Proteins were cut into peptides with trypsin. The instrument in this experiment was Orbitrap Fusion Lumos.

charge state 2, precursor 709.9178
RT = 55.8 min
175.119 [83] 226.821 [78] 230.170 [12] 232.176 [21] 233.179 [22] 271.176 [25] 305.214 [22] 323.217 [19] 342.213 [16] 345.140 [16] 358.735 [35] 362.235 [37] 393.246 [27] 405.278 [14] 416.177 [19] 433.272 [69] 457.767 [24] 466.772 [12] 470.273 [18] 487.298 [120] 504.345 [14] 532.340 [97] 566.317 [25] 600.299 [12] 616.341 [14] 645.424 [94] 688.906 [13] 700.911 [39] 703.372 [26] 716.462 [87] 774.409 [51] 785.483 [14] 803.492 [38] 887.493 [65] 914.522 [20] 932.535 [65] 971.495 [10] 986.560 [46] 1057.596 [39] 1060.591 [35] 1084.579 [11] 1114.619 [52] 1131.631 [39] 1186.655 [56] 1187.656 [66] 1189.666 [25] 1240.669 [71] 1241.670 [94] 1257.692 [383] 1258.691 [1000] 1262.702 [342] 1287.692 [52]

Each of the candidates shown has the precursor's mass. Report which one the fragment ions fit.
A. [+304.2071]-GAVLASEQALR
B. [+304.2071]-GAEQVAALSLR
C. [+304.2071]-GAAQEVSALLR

A, that is, [+304.2071]-GAVLASEQALR. The b and y ions that match come to 17 for A, 6 for B and 6 for C.

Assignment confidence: very high
Peak assignments:
| m/z | ion |
|---|---|
| 175.12 | y1+ |
| 271.18 | y2-NH3+ |
| 305.21 | intact tag |
| 342.21 | y3-NH3+ |
| 345.14 | int SEQ |
| 362.24 | b1+ |
| 405.28 | a2+ |
| 416.18 | int ASEQ |
| 433.27 | b2+ |
| 470.27 | y4-NH3+ |
| 487.30 | y4+ |
| 504.35 | a3+ |
| 532.34 | b3+ |
| 616.34 | y5+ |
| 645.42 | b4+ |
| 700.91 | parent-H2O++ |
| 703.37 | y6+ |
| 716.46 | b5+ |
| 774.41 | y7+ |
| 785.48 | b6-H2O+ |
| 803.49 | b6+ |
| 887.49 | y8+ |
| 914.52 | b7-H2O+ |
| 932.54 | b7+ |
| 986.56 | y9+ |
| 1057.60 | y10+ |
| 1060.59 | b8+ |
| 1131.63 | b9+ |